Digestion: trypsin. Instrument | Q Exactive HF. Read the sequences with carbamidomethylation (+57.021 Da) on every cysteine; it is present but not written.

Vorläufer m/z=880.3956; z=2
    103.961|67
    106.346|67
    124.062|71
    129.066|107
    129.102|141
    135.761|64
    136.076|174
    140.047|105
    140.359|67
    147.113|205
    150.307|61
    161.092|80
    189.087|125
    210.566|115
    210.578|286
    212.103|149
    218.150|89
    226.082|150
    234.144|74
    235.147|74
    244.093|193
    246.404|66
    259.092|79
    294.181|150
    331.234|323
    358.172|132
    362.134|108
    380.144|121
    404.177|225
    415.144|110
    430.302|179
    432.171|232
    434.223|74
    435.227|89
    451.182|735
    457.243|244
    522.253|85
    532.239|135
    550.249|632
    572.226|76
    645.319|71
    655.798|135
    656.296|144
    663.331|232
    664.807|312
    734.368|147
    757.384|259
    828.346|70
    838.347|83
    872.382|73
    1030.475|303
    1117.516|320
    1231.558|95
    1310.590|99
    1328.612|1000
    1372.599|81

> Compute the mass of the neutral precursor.
It comes to 1758.777 Da, via (m/z − 1.00728) × 2.

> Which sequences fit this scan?
TSNEPNSGTDSNVYFK, probability 99%

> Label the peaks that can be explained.
147.11 y_1, 294.18 y_2, 457.24 y_3, 757.38 y_6, 1030.48 y_9, 1117.52 y_10, 1231.56 y_11, 1328.61 y_12, 664.81 y_12^2, 189.09 b_2, 432.17 b_4, 129.10 y_1-H2O, 550.25 y_10-H2O^2, 1310.59 y_12-H2O, 655.80 y_12-H2O^2, 656.30 y_12-NH3^2, 415.14 b_4-NH3, 161.09 a_2, 404.18 a_4, 212.10 PN internal, 226.08 NE-H2O internal, 244.09 NE internal, 572.23 PNSGTD internal, 136.08 Imm-Y

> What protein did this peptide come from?
Lipoxygenase homology domain-containing protein 1-like (LOC116308302, A0A6P8J4E4, Actinia tenebrosa), residues 1712 to 1727.